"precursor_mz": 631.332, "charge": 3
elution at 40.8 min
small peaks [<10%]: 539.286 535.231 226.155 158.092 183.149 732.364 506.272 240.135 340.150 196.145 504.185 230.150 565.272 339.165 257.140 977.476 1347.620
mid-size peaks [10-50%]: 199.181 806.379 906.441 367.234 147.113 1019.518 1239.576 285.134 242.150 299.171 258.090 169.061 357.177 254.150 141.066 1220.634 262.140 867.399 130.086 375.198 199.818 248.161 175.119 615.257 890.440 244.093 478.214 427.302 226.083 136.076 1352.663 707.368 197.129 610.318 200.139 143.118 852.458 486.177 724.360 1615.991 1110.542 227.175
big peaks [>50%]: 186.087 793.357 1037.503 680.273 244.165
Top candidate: ANLIQIEEEKNAYQTK (prob. 0.99)
Modifications: none; Bond coverage: 11 of 15; Protein match: Transport and Golgi organization protein 1 (A0A3Q0KDP6); Position in protein: 1155-1170
Marked peaks:
130.09	y1-NH3
136.08	Y immonium
147.11	y1
158.09	a2
169.06	b2-NH3
186.09	b2
230.15	y2-H2O
248.16	y2
299.17	b3
539.29	y4
610.32	y5
724.36	y6
732.36	y12-NH3 2+
852.46	y7
1110.54	y9
1239.58	y10
1352.66	y11
Probably mixed in: QDLLLSDSEDK, charge 2, m/z 631.81; its peaks: b2 244.09, y2 262.14, b3 357.18, y4 478.21, y6 680.27, y7 793.36, y8 906.44, y9 1019.52

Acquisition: The sample was sourced from Schistosoma mansoni. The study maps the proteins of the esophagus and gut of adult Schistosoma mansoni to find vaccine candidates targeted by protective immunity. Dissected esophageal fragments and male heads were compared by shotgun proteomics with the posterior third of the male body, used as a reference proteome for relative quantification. Experimental condition: material: esophageal fragment; time: adult, 45 days after mouse infection. Digested with trypsin.